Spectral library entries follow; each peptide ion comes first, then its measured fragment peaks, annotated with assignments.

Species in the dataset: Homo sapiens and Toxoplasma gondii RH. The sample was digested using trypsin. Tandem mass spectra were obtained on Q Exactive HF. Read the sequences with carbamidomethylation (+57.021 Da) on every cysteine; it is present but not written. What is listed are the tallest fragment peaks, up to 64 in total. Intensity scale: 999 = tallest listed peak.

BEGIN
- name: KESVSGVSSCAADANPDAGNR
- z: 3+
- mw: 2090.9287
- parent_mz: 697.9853
mass	RA	annotation
110.072	21
129.103	72
175.120	52	y1
187.072	26	AD internal
210.026	20
212.103	23	NP internal
213.088	25	PD internal
241.083	25
244.166	39
258.119	95
269.125	24
274.095	21
284.125	22	PDA internal
300.122	22
315.157	58	y6²⁺
355.155	61
366.134	26
387.702	29	b8²⁺
401.212	30
417.222	328	y4
432.219	27
474.206	36
489.457	36
503.263	45
515.225	36	y5-NH3
526.248	56
530.516	80
532.249	99	y5
558.383	36
566.753	165
588.298	101	b6
600.758	105
612.280	111	y6-NH3
621.638	48
629.302	999	y6
632.280	59
642.645	53
650.843	73
666.661	94
667.297	67
674.331	74
676.314	62
687.369	419	b7
693.656	77
726.323	112	y7-NH3
732.336	65	b15²⁺
743.345	498	y7
759.369	101
775.391	77
809.368	100
814.378	445	y8
819.398	99
825.393	177
833.406	279
836.378	104
875.435	101
889.405	216
912.367	106	y9-NH3
929.411	647	y9
1000.441	506	y10
1016.500	170
1021.453	144	b10
1071.479	202	y11
1092.489	149	b11
END
Reliability: very high

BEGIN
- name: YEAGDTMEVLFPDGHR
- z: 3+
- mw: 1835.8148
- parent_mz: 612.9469
mass	RA	annotation
110.072	62	imm(H)
120.081	157	imm(F)
136.076	254	imm(Y)
166.087	102
175.119	141	y1
193.097	331
199.181	358
221.093	175
227.176	371
228.135	48
265.119	151	a2
274.186	53
284.197	611
291.144	66	y5²⁺
293.114	74	b2
329.150	326
334.176	183
340.186	56
369.200	374	y3
386.169	82
403.230	82
406.699	211
419.267	504
442.220	49
477.276	583
484.230	129	y4
487.249	59
499.252	217
509.241	59
517.318	63
523.259	67
548.262	85
562.247	93
564.252	69	y5-NH3
581.280	999	y5
587.210	62
598.373	75
638.269	68
642.371	166
644.404	67
661.331	281
664.388	135
675.338	473
709.434	70
723.419	99
728.348	901	y6
759.435	109
763.382	128
774.414	269
777.409	81
790.453	219
800.441	84
812.387	772
820.398	628
841.432	799	y7
856.492	467
883.429	723
897.329	143	b8
903.459	134
933.477	287
940.500	432	y8
953.539	653
1029.533	322
1069.548	376	y9
END
Reliability: very high

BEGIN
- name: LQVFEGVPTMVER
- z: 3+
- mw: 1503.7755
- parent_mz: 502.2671
mass	RA	annotation
110.072	49
120.081	137	imm(F)
129.103	70
130.087	36
136.076	44
147.113	67
171.113	36
175.119	120	y1
199.181	193
201.124	43
233.165	44
240.098	46
242.150	157	b2
257.124	56
260.197	70
261.158	39
277.118	53
325.187	50
330.151	33	PTM internal
334.140	104	FEG internal
353.182	251
361.152	55
366.691	62	y6²⁺
370.209	154
379.731	74
389.218	35
403.229	72	y3
405.215	48
407.268	190
429.223	33
433.211	35	VFEG internal
456.296	35
466.906	36
472.259	44
483.294	43
484.928	134
499.266	163
512.285	33
517.271	43
520.351	120
534.271	365	y4
537.256	32
557.341	36
585.346	33
598.355	36
612.349	116
617.341	102
623.196	41
630.377	186
635.320	775	y5
645.305	181
648.406	161
663.305	42
668.413	60
674.353	43	b6
703.362	49
714.363	293	y6-H2O
732.372	999	y6
742.450	137
759.440	608
776.471	552
791.376	65
870.453	68	y8-H2O
889.549	232
END
Reliability: very high